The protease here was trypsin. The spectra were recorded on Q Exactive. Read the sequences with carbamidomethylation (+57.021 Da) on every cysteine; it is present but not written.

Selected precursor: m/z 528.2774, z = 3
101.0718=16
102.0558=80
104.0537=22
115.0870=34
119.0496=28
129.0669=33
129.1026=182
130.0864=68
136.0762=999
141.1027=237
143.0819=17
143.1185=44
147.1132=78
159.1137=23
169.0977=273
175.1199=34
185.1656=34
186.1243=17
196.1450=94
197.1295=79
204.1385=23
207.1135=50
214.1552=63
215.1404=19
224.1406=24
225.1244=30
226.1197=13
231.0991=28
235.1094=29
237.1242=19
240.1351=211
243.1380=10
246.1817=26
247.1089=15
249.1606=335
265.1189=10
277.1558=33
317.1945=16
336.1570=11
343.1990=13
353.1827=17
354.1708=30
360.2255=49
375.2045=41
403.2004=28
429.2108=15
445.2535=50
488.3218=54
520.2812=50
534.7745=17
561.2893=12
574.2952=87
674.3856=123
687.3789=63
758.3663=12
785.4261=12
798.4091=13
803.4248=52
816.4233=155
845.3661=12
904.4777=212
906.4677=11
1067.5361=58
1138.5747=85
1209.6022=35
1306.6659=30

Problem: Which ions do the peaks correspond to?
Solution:
147.1132 y(1)
246.1817 y(2)
360.2255 y(3)
488.3218 y(4)
674.3856 y(6)
803.4248 y(7)
904.4777 y(8)
1067.5361 y(9)
1138.5747 y(10)
1209.6022 y(11)
1306.6659 y(12)
277.1558 b(2)
129.1026 y(1)-H2O
130.0864 y(1)-NH3
343.1990 y(3)-NH3
785.4261 y(7)-H2O
249.1606 a(2)
115.0870 internal AA-CO
141.1027 internal PA-CO
143.0819 internal AA
169.0977 internal PA
207.1135 internal AY-CO
231.0991 internal TE
235.1094 internal AY
237.1242 internal YT-CO
240.1351 internal PAA
247.1089 internal YT-H2O
265.1189 internal YT
336.1570 internal AYT
403.2004 internal PAAY
429.2108 internal GEKN
102.0558 imm E
136.0762 imm Y

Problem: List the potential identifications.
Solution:
1. YLPAAYTEGEKNVK 99%